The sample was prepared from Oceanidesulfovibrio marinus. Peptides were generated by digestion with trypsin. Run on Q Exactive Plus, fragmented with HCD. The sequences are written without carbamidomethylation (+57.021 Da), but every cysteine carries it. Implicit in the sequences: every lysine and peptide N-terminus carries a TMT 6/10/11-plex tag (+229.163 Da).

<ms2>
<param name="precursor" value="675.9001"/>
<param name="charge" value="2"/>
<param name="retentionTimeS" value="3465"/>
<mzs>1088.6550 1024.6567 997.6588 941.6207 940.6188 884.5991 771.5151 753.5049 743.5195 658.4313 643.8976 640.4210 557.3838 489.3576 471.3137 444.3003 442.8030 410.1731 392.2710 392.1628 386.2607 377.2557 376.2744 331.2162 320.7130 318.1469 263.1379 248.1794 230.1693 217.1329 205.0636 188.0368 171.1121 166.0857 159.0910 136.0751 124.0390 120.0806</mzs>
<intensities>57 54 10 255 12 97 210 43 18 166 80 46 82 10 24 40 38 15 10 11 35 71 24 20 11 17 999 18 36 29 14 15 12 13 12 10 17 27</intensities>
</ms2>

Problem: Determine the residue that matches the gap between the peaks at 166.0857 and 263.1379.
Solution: The observed gap, 97.0522, agrees with the residue mass of proline (P), 97.0528.

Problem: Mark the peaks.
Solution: y1 (166.0857), y2 (263.1379), y3 (410.1731), b1 (331.2162), b2 (444.3003), b3 (557.3838), b4 (658.4313), b5 (771.5151), b6 (884.5991), b7 (941.6207), b8 (1088.6550), y3-18 (392.1628), b4-18 (640.4210), b5-18 (753.5049), b8-64 (1024.6567), a5 (743.5195), precursor-64^2 (643.8976), int. LG (171.1121), int. GM(ox) (205.0636), int. LGM(ox) (318.1469), immonium F (120.0806), whole tag (230.1693)

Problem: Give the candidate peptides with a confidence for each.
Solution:
#1 TLLTLLGM(ox)PF | 0.99

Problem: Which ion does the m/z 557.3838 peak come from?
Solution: What appears at m/z 557.3838 is b3, namely the first 3 residues (TLL), charge 1+.